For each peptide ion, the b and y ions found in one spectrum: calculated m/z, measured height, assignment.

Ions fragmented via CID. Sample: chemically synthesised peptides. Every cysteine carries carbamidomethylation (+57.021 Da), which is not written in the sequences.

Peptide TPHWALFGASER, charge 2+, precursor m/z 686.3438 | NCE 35
199.108 1 b2
304.162 1 y2
336.167 1 b3
390.206 1 y7++
391.194 1 y3
427.221 1 b7++
462.231 1 y4
491.251 1 b9++
518.764 1 y9++
519.252 2 y5
522.246 1 b4
534.767 1 b10++
587.294 100 y10++
593.283 1 b5
599.288 1 b11++
635.820 1 y11++
666.321 2 y6
706.367 1 b6
779.405 2 y7
850.442 8 y8
853.436 1 b7
910.457 1 b8
981.494 1 b9
1036.521 6 y9
1068.526 1 b10
1173.580 1 y10
1197.569 1 b11
1270.633 1 y11

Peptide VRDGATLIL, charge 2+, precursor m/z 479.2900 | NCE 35
245.186 8 y2
250.135 1 b5++
256.177 1 b2
357.201 14 b7++
358.270 1 y3
371.204 1 b3
413.743 100 b8++
428.225 1 b4
429.756 1 y8++
459.318 1 y4
499.262 2 b5
530.355 1 y5
587.376 1 y6
600.310 2 b6
702.403 1 y7
713.394 39 b7
826.478 20 b8
858.504 1 y8

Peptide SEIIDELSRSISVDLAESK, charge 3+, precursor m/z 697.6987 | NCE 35
217.082 2 b2
234.145 3 y2
330.166 3 b3
363.187 7 y3
424.722 3 y8++
434.225 5 y4
443.250 3 b4
481.264 1 y9++
522.272 7 b9++
524.780 1 y10++
547.309 5 y5
558.277 1 b5
565.788 19 b10++
602.830 3 y11++
622.330 9 b11++
646.346 3 y12++
662.336 21 y6
665.846 14 b12++
687.320 2 b6
702.888 1 y13++
715.380 2 b13++
761.404 14 y7
767.410 3 y14++
772.894 3 b14++
800.404 3 b7
824.923 11 y15++
829.436 6 b15++
848.436 100 y8
864.954 13 b16++
881.465 15 y16++
887.436 2 b8
929.476 6 b17++
938.007 20 y17++
961.520 4 y9
972.992 2 b18++
1002.528 1 y18++
1043.537 3 b9
1048.552 5 y10
1130.569 12 b10
1243.653 3 b11
1330.685 1 b12
1429.753 1 b13

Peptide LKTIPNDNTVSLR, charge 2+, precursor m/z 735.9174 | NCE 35
242.186 5 b2
288.203 1 y2
334.211 1 b6++
343.234 5 b3
345.201 1 y6++
375.235 2 y3
391.724 1 b7++
402.714 1 y7++
456.318 13 b4
459.736 1 y8++
474.303 2 y4
499.269 1 b9++
508.262 6 y9++
548.803 1 b10++
553.371 1 b5
564.804 3 y10++
575.351 1 y5
592.320 1 b11++
615.328 1 y11++
648.862 1 b12++
667.414 1 b6
679.375 5 y12++
689.394 10 y6
782.441 5 b7
804.421 1 y7
896.484 1 b8
918.464 2 y8
997.531 1 b9
1015.517 100 y9
1096.600 1 b10
1128.601 8 y10
1183.632 1 b11
1229.648 19 y11
1296.716 2 b12

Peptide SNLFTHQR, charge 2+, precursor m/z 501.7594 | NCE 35
175.119 4 y1
202.082 52 b2
271.146 3 y4++
303.178 27 y2
315.166 33 b3
344.680 6 y5++
401.222 57 y6++
414.704 1 b7++
440.236 33 y3
458.243 10 y7++
462.235 8 b4
541.284 73 y4
563.282 4 b5
688.353 100 y5
700.341 11 b6
801.437 24 y6
828.400 8 b7
915.480 1 y7

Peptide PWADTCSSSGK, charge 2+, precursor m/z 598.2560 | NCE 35
204.134 1 y2
233.119 1 y5++
284.139 31 b2
291.166 2 y3
313.134 1 y6++
355.176 8 b3
363.658 1 y7++
378.198 2 y4
421.171 1 y8++
456.690 1 y9++
465.230 4 y5
470.203 12 b4
549.730 6 y10++
571.251 3 b5
625.261 6 y6
726.309 20 y7
731.282 1 b6
818.314 1 b7
841.336 26 y8
905.346 1 b8
912.373 100 y9
992.378 1 b9
1049.399 1 b10
1098.452 16 y10